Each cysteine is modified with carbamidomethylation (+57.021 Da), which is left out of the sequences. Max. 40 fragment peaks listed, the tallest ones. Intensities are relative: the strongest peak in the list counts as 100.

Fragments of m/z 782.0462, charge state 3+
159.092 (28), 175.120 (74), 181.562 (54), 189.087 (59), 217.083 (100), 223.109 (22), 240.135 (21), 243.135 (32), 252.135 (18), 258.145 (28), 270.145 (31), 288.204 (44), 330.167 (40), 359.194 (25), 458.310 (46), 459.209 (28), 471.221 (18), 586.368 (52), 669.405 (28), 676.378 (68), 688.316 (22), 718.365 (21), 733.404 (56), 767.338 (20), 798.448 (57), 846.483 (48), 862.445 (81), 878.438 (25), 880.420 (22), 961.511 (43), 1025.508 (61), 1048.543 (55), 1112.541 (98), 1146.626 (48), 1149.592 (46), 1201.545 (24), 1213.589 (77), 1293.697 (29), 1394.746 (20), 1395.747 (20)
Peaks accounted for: y1 175.120, y2 288.204, y3 458.310, y4 586.368, y5 733.404, y6 862.445, y7 1025.508, y8 1112.541, y9 1213.589, b2 217.083, b3 330.167, b4 459.209, b6 688.316, y5-64 669.405, y6-64 798.448, y7-64 961.511, y8-64 1048.543, y9-64 1149.592, a2 189.087, internal SK(+42.01)-18 240.135, internal EL 243.135, internal SK(+42.01) 258.145, internal SK(+42.01)T 359.194, Imm-W 159.092
Candidate: SELEQTWSK(+42.01)TSYEM(+15.99)QK(+42.01)LR
Reliability: good
Other candidates: none found
Modified residues: acetylation on K9, oxidation on M14 and acetylation on K16 | Elemental formula: C101H158N26O36S | Mass error: +4.9 ppm | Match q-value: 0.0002 | Observed mass: 2343.117 Da | Order not shown by the fragments: S1-E2, Q5-T6, W7-K9

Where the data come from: Sample species: Saccharomyces cerevisiae. Proteins were subjected to digestion with trypsin. Note that the data were acquired on Orbitrap Eclipse with HCD fragmentation.